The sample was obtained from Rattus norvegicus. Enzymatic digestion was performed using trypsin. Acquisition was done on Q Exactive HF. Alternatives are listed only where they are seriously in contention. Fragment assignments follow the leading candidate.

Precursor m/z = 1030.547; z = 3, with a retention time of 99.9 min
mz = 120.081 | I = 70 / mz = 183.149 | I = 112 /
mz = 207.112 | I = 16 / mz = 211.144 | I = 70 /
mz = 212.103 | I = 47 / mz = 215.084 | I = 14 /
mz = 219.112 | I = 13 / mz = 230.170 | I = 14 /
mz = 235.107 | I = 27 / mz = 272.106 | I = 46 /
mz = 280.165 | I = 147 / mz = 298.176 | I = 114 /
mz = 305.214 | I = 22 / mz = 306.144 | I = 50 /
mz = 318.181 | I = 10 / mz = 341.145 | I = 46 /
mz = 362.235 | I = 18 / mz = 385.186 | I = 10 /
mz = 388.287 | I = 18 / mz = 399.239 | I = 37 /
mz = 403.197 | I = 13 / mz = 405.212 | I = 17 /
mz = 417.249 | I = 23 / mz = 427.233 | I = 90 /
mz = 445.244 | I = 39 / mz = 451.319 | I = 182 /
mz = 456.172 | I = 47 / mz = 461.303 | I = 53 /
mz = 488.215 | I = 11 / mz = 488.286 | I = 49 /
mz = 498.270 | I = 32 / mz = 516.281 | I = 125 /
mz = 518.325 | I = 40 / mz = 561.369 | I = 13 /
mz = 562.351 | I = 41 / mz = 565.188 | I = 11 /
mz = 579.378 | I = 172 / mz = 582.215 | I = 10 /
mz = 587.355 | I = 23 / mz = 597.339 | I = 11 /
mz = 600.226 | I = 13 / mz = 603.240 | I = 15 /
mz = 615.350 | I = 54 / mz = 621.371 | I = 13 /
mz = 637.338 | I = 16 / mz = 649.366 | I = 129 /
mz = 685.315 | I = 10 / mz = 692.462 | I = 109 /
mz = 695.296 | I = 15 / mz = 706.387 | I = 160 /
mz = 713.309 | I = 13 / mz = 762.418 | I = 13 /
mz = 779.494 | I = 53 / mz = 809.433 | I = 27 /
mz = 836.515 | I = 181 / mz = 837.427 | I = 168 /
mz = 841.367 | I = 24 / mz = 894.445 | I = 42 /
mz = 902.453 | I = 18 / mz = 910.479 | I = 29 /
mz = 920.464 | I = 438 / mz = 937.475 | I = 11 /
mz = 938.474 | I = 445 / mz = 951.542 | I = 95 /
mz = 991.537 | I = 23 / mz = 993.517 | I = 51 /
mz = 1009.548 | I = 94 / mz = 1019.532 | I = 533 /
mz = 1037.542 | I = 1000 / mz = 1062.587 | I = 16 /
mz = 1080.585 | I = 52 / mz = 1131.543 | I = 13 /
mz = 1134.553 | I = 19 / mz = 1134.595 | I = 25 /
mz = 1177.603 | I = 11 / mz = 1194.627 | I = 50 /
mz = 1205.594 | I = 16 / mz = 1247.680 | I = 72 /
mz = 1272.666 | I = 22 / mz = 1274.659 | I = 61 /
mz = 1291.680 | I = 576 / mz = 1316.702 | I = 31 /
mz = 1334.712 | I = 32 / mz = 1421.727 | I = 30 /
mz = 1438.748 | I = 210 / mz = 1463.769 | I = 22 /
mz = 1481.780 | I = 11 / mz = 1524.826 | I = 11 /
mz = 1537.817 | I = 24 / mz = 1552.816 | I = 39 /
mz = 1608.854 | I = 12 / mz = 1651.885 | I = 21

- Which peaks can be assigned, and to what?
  {"451.319": "y1 +K[TMTpro]", "579.378": "y2 +Q", "692.462": "y3 +L", "779.494": "y4 +S", "836.515": "y5 +G", "951.542": "y6 +D", "1080.585": "y7 +E", "1194.627": "y8 +N", "1291.680": "y9 +P", "1438.748": "y10 +F", "1537.817": "y11 +V", "1608.854": "y12 +A", "362.235": "b1 +[TMTpro]-G", "461.303": "b2 +V", "518.325": "b3 +G", "649.366": "b4 +M", "706.387": "b5 +G", "837.427": "b6 +M", "938.474": "b7 +T", "1037.542": "b8 +V", "1134.595": "b9 +P", "1247.680": "b10 +I", "1334.712": "b11 +S", "1481.780": "b12 +F", "1552.816": "b13 +A", "1651.885": "b14 +V", "561.369": "y2-H2O", "562.351": "y2-NH3", "1177.603": "y8-NH3", "1274.659": "y9-NH3", "637.338": "y9-H2O++", "1421.727": "y10-NH3", "920.464": "b7-H2O", "1019.532": "b8-H2O", "1316.702": "b11-H2O", "1463.769": "b12-H2O", "621.371": "a4", "809.433": "a6", "910.479": "a7", "1009.548": "a8", "1524.826": "a13", "183.149": "int PI-CO", "207.112": "int SF-CO", "211.144": "int PI", "212.103": "int PN", "219.112": "int FA", "235.107": "int SF", "280.165": "int TVP-H2O", "298.176": "int TVP", "306.144": "int SFA", "318.181": "int FAV", "341.145": "int PNE", "405.212": "int SFAV", "445.244": "int PISF", "456.172": "int PNED", "488.215": "int FPNE", "516.281": "int PISFA", "600.226": "int PNEDGS", "615.350": "int PISFAV", "120.081": "immonium F", "305.214": "intact tag"}

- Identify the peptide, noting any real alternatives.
  [TMTpro]-GVGMGMTVPISFAVFPNEDGSLQK[TMTpro] (confidence 0.99)

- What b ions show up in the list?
  b1, b2, b3, b4, b5, b6, b7, b8, b9, b10, b11, b12, b13 and b14.

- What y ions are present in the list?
  y1, y2, y3, y4, y5, y6, y7, y8, y9, y10, y11 and y12.